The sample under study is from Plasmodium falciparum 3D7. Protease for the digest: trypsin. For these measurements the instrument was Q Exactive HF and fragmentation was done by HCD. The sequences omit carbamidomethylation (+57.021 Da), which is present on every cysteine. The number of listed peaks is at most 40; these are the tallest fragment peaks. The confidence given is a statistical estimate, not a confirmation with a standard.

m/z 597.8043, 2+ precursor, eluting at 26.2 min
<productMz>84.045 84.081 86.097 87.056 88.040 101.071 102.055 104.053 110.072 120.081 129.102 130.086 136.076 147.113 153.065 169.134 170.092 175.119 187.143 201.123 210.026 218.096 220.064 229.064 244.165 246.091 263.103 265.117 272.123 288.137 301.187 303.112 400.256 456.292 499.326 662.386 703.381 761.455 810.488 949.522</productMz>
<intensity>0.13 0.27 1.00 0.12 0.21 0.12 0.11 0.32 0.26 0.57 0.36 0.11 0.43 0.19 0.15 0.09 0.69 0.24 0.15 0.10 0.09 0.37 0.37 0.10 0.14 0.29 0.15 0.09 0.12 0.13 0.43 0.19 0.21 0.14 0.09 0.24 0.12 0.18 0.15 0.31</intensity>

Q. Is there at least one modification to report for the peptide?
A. No.

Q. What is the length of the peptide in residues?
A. Length: 11 residues.

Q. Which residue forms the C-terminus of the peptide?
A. K, that is, lysine.

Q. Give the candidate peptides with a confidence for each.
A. NMGMVYVVGPK (99%)

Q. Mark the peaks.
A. 136.076 = immonium Y | 301.187 = y3 | 218.096 = a2 | 129.102 = y1-H2O | 104.053 = immonium M | 949.522 = y9 | 246.091 = b2 | 84.081 = immonium K-NH3 | 662.386 = y6 | 400.256 = y4 | 147.113 = y1 | 303.112 = b3 | 761.455 = y7 | 244.165 = y2 | 288.137 = internal GMV | 87.056 = a1 | 130.086 = y1-NH3 | 229.064 = b2-NH3 | 499.326 = y5